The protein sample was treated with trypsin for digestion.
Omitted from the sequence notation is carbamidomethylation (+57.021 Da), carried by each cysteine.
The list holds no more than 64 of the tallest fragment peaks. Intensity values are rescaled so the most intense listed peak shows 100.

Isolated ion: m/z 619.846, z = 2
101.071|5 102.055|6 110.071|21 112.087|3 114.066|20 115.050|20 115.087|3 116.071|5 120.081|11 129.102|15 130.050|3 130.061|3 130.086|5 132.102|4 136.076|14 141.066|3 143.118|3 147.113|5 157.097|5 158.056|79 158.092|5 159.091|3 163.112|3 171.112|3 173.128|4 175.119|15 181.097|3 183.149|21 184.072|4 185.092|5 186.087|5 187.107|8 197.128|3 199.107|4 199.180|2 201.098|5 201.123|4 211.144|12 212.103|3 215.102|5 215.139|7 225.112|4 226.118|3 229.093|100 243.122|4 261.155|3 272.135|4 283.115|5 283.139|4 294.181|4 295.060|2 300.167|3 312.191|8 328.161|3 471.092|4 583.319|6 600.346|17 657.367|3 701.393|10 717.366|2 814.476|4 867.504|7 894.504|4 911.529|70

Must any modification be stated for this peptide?
Yes. Modification list: carbamylation on the N-terminus.

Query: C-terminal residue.
Arginine (R)

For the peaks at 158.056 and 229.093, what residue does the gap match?
A residue mass of 71.037, that of alanine (A), matches the observed gap of 71.037.

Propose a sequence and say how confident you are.
#1 [+43.0058]-NAVPITPTLNR, strong, 90%

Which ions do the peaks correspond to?
229.093,b2
158.056,b1
911.529,y8
183.149,int(PI-CO)
600.346,y5
175.119,y1
211.144,int(PI)
701.393,y6
312.191,int(PIT)
215.139,int(IT)
583.319,y5-NH3
158.092,y1-NH3
201.098,a2
294.181,int(PIT-H2O)
814.476,y7
272.135,y2-NH3
894.504,y8-NH3
199.107,int(TP)
181.097,int(TP-H2O)
300.167,a3
328.161,b3
143.118,int(AV-CO)
112.087,Imm-R-NH3
171.112,int(AV)
130.061,a1
197.128,int(VP)

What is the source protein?
Alpha-S2-casein (CSN1S2, P02663, Bos taurus), residues 130 to 140.

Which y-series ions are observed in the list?
y1, y5, y6, y7 and y8.

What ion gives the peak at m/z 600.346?
m/z 600.346 is y5: the last 5 residues (PTLNR), charge 1+.